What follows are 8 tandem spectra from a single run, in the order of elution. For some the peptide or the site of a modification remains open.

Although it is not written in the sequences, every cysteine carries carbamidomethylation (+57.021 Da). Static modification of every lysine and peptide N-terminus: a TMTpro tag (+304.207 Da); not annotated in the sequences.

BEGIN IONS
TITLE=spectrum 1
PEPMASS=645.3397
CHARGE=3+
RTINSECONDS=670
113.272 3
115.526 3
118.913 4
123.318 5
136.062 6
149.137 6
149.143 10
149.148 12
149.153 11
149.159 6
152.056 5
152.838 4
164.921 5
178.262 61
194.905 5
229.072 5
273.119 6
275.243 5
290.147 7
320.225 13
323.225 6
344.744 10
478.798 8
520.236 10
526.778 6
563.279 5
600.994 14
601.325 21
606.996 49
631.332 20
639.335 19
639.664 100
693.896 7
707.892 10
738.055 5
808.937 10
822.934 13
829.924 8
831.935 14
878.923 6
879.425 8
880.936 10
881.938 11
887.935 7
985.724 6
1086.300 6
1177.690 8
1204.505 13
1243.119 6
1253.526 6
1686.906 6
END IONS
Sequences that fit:
1. LRRPEGASNETERD | 90%
Matched intensity: 30%; Protein match: Peroxisomal membrane protein PEX14 (Pex14, Q9R0A0); Residues: 363-376; Neutral mass: 1932.997 Da
Peak annotations: 273.12 (y2-NH3), 290.15 (y2), 478.80 (b5(2+)), 520.24 (y4), 639.34 (precursor-H2O(3+)), 639.66 (precursor-NH3(3+)), 707.89 (b10(2+)), 822.93 (b12(2+)), 1204.51 (y11)

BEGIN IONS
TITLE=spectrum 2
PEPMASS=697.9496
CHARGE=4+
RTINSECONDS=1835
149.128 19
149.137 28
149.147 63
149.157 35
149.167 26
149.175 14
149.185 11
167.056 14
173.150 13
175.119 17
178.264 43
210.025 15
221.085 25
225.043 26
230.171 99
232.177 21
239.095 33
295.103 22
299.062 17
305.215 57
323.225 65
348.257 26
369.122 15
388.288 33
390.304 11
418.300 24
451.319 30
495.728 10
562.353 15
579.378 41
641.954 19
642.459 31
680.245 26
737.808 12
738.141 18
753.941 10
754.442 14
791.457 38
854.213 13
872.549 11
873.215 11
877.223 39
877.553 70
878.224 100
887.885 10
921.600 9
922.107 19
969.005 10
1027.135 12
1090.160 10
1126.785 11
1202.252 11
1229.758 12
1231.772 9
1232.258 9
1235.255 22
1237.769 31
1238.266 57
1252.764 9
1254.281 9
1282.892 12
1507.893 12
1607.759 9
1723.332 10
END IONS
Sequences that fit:
1. IKKPEGKPDQK | 80%
Neutral mass: 2787.769 Da
Peak annotations: 305.22 (intact tag), 390.30 (a1), 418.30 (b1), 451.32 (y1), 562.35 (y2-NH3), 579.38 (y2), 641.95 (b3(2+)), 753.94 (y8(2+)), 754.44 (y8(2+) 13C), 791.46 (y4), 1282.89 (b3)

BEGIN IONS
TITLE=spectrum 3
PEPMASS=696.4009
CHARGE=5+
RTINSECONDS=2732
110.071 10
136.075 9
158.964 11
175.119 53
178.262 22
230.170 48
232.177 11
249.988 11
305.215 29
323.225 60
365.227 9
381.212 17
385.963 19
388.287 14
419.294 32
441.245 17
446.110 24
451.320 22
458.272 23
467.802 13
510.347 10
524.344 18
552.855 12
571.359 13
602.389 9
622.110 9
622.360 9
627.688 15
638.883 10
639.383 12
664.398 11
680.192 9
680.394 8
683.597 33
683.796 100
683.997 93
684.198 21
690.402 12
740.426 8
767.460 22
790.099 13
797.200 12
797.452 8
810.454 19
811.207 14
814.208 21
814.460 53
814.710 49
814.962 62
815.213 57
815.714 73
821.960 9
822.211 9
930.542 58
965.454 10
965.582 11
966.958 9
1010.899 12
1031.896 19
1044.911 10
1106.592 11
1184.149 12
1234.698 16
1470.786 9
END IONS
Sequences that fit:
1. KM[Oxidation]NLGVGAYRDDNGKPYVLPSVR | 90%
Matched intensity: 33%; Protein match: Aspartate aminotransferase, mitochondrial (Got2, P05202); Residues: 59-81; Neutral mass: 3476.968 Da
Peak annotations: 136.08 (imm(Y)), 175.12 (y1), 305.22 (intact tag), 441.25 (y4-NH3), 458.27 (y4), 571.36 (y5), 683.60 (precursor-CH4SO(5+)), 683.80 (precursor-CH4SO(5+) 13C), 684.00 (precursor-CH4SO(5+) 13C2), 684.20 (precursor-CH4SO(5+) 13C3), 767.46 (y11(2+)), 930.54 (y8), 1184.15 (y19(2+))

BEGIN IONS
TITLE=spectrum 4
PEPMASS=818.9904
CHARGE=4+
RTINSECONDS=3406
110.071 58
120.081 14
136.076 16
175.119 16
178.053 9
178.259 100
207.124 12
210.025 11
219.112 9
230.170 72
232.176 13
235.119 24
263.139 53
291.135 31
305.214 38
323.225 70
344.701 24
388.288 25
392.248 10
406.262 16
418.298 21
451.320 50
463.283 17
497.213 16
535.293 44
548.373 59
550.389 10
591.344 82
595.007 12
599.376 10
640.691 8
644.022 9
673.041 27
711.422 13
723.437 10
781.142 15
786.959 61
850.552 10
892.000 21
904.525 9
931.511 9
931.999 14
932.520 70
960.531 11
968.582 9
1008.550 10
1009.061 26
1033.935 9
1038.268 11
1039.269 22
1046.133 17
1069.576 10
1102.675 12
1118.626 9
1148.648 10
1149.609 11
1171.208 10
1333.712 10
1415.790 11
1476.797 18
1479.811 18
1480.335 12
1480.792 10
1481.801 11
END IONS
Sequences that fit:
1. TGQPMIHIYLDKETGKPK | 99%
Matched intensity: 36%; Protein match: RNA-binding protein EWS (Ewsr1, Q61545); Residues: 392-409; Neutral mass: 3271.932 Da
Peak annotations: 110.07 (imm(H)), 136.08 (imm(Y)), 305.21 (intact tag), 406.26 (b1), 451.32 (y1), 463.28 (b2), 535.29 (b7(2+)), 548.37 (y2), 591.34 (b3), 781.14 (y12(3+)), 850.55 (y7(2+)), 904.53 (a6), 932.52 (b6), 1046.13 (y10(2+)), 1069.58 (b7), 1102.68 (y11(2+)), 1118.63 (b14(2+)), 1171.21 (y12(2+))

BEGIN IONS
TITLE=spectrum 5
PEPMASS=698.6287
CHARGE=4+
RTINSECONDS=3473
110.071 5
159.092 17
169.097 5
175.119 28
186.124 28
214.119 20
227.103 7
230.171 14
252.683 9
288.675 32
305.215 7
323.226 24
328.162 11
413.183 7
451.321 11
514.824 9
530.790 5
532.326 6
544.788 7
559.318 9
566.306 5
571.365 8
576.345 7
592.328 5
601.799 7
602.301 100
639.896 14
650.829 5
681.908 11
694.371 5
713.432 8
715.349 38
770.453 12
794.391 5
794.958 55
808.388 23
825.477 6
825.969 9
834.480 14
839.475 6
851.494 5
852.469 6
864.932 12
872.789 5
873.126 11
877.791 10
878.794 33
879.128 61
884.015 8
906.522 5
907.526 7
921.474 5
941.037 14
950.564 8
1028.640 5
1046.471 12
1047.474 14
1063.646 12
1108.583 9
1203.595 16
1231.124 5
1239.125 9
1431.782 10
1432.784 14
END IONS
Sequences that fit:
1. RDPTANEDPEWILVEKDR | 99%
Matched intensity: 50%; Protein match: Reticulocalbin-2 (Rcn2, Q8BP92); Residues: 220-237; Neutral mass: 2790.486 Da
Peak annotations: 159.09 (imm(W)), 175.12 (y1), 227.10 (internal-PE), 288.68 (b2(2+)), 305.22 (intact tag), 413.18 (internal-PEW), 532.33 (y6(2+)), 544.79 (b7(2+)), 559.32 (b2-NH3), 576.35 (b2), 602.30 (b8(2+)), 650.83 (b9(2+)), 681.91 (y8(2+)), 694.37 (precursor-NH3(4+)), 715.35 (b10(2+)), 794.96 (y10(2+)), 808.39 (b11(2+)), 851.49 (y4), 852.47 (y11(2+)), 864.93 (b12(2+)), 873.13 (b17(3+)), 921.47 (b13(2+)), 950.56 (y5), 1063.65 (y6), 1108.58 (y16(2+)), 1203.60 (b8)

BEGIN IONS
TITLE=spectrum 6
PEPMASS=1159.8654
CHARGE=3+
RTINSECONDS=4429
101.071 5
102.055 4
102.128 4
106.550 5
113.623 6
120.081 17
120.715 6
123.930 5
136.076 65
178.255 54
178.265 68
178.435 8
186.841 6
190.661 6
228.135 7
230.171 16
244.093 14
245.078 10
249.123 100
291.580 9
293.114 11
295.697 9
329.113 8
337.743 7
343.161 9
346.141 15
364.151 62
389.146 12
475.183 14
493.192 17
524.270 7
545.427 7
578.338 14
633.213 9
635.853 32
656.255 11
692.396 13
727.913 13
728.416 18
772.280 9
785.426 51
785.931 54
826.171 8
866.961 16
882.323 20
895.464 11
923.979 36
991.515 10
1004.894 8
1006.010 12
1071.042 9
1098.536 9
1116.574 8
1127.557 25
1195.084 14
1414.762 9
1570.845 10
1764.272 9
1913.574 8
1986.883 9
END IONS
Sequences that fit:
1. ATMKDDLADYGGYEGGYVQDYEDFM[Oxidation] | 90%
Matched intensity: 54%; Neutral mass: 3476.574 Da
Peak annotations: 101.07 (imm(Q)), 102.06 (imm(E)), 120.08 (imm(F)), 136.08 (imm(Y)), 244.09 (internal-EGG), 249.12 (y2-CH4SO), 343.16 (internal-VQD), 364.15 (y3-CH4SO), 493.19 (y4-CH4SO), 578.34 (b5(2+)), 635.85 (b6(2+)), 656.26 (y5-CH4SO), 692.40 (b7(2+)), 727.91 (b8(2+)), 728.42 (b8(2+) 13C), 785.43 (b9(2+)), 785.93 (b9(2+) 13C), 866.96 (b10(2+)), 895.46 (b11(2+)), 923.98 (b12(2+)), 1098.54 (b15(2+))

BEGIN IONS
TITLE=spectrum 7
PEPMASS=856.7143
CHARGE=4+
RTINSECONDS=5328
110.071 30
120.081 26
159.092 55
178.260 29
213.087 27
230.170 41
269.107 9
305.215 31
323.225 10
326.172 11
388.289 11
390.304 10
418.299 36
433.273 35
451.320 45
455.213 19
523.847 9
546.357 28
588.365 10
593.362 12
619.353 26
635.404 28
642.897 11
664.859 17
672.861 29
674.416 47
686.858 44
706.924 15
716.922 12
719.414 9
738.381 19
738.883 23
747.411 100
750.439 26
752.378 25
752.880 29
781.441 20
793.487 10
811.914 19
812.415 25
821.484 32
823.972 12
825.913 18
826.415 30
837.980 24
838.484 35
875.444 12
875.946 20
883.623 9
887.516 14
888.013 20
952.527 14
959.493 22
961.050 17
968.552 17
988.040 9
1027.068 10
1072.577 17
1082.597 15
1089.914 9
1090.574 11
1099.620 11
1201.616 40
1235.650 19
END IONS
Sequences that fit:
1. LQQFFNHHM[Oxidation]FVLEQEEYKK | 50%
2. LQQFFNH[Oxidation]HMFVLEQEEYKK | 40%
Positional isomers that this scan does not fully resolve.
Neutral mass: 3422.828 Da
Peak annotations under the best match: 110.07 (imm(H)), 120.08 (imm(F)), 305.22 (intact tag), 390.30 (a1), 418.30 (b1), 451.32 (y1), 523.85 (y3(2+)), 546.36 (b2), 588.37 (y4(2+)), 674.42 (b3), 716.92 (y6(2+)), 752.38 (b9(2+)), 752.88 (b9(2+) 13C), 781.44 (y7(2+)), 793.49 (a4), 821.48 (b4), 825.91 (b10(2+)), 826.42 (b10(2+) 13C), 837.98 (y8(2+)), 838.48 (y8(2+) 13C), 875.44 (b11(2+)), 875.95 (b11(2+) 13C), 883.62 (y2), 887.52 (y9(2+)), 888.01 (y9(2+) 13C), 961.05 (y10(2+)), 968.55 (b5), 1082.60 (b6)

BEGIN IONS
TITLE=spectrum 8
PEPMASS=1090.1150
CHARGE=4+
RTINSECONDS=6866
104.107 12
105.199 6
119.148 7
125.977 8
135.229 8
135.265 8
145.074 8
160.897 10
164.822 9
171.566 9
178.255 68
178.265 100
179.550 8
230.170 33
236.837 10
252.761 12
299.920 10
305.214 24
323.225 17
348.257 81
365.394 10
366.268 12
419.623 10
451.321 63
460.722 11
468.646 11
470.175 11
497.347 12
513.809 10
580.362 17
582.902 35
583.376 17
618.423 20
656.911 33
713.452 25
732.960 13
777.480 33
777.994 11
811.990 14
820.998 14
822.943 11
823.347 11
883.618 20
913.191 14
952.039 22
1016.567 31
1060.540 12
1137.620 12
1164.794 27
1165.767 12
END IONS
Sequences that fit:
1. SKIVEFLQSFDEITAM[Oxidation]TGDGVNDAPALKK | 90%
Matched intensity: 39%; Protein match: Sarcoplasmic/endoplasmic reticulum calcium ATPase 2 (Atp2a2, O55143); Residues: 684-712; Neutral mass: 4356.431 Da
Peak annotations: 305.21 (intact tag), 451.32 (y1), 582.90 (y5(2+)), 583.38 (b5(2+)), 618.42 (y6(2+)), 656.91 (b6(2+)), 713.45 (b7(2+)), 732.96 (y8(2+)), 777.48 (b8(2+)), 811.99 (b9-H2O(2+)), 821.00 (b9(2+)), 883.62 (y2), 952.04 (b11(2+)), 1016.57 (b12(2+)), 1164.79 (y5)

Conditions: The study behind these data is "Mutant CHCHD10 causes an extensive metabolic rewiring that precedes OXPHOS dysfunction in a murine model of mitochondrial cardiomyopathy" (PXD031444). The sample was taken from Mus musculus. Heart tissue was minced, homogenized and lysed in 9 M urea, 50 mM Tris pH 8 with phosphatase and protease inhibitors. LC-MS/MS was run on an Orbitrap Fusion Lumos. Recorded for this sample: material: heart. The sample was digested using trypsin. The measurements used Orbitrap Fusion Lumos as the mass spectrometer and HCD for fragmentation.